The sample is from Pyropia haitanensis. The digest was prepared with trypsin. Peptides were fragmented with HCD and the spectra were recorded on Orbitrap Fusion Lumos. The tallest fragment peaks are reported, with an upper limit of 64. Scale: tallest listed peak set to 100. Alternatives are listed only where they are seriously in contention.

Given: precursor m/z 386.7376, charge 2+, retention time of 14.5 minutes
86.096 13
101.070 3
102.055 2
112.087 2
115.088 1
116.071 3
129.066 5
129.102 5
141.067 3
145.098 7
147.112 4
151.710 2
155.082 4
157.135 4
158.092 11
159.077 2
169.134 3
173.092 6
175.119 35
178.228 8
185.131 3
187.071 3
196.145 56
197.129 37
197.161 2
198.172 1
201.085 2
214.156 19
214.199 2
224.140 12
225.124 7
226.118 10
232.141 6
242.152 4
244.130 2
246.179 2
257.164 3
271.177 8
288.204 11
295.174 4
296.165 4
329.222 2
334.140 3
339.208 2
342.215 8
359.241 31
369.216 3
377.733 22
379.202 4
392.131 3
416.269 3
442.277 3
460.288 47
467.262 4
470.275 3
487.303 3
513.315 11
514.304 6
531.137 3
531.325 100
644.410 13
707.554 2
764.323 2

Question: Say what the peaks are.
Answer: 175.119 = y_1 +R; 288.204 = y_2 +L; 359.241 = y_3 +A; 460.288 = y_4 +T; 531.325 = y_5 +A; 644.410 = y_6 +L; 242.152 = b_2 +QL; 158.092 = y_1-17; 271.177 = y_2-17; 342.215 = y_3-17; 442.277 = y_4-18; 513.315 = y_5-18; 514.304 = y_5-17; 257.164 = y_5-18(2+); 224.140 = b_2-18; 225.124 = b_2-17; 295.174 = b_3-18; 467.262 = b_5-18; 101.070 = a_1; 214.156 = a_2; 377.733 = precursor-18(2+); 145.098 = internal AT-28; 155.082 = internal AT-18; 157.135 = internal LA-28; 173.092 = internal AT; 185.131 = internal LA; 226.118 = internal ATA-18; 244.130 = internal ATA; 86.096 = imm. L/I; 112.087 = imm. R-17

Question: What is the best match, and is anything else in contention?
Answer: QLATALR
Probability correct: 99%
Also possible: nothing close